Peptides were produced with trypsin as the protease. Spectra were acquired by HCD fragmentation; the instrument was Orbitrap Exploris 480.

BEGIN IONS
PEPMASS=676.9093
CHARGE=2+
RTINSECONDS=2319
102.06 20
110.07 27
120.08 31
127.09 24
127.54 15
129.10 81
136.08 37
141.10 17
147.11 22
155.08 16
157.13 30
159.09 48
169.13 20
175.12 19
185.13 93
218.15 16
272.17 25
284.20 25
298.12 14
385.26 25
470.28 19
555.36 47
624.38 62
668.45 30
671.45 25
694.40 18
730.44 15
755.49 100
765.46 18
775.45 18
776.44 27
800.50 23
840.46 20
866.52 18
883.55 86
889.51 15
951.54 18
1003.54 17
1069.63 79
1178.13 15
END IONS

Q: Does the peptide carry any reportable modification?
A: None to report.

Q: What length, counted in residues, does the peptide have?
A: Peptide length = 12 residues.

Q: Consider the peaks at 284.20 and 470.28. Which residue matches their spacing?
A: The peaks are 186.08 apart, matching tryptophan (W) with residue mass 186.08.

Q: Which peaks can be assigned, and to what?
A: {"y1 +R": 175.12, "y2 +P": 272.17, "y3 +L": 385.26, "y5 +GI": 555.36, "y6 +L": 668.45, "y7 +S": 755.49, "y8 +Q": 883.55, "y9 +W": 1069.63, "b2 +IA": 185.13, "b3 +V": 284.20, "b4 +W": 470.28, "y8-17": 866.52, "b9-17": 951.54, "a2": 157.13, "immonium W": 159.09}

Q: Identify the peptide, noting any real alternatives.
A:
  IAVWQSLGILPR - 0.99

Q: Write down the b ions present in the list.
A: b2, b3 and b4.

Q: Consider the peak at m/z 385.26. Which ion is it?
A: What appears at m/z 385.26 is y3, namely the last 3 residues (LPR), charge 1+.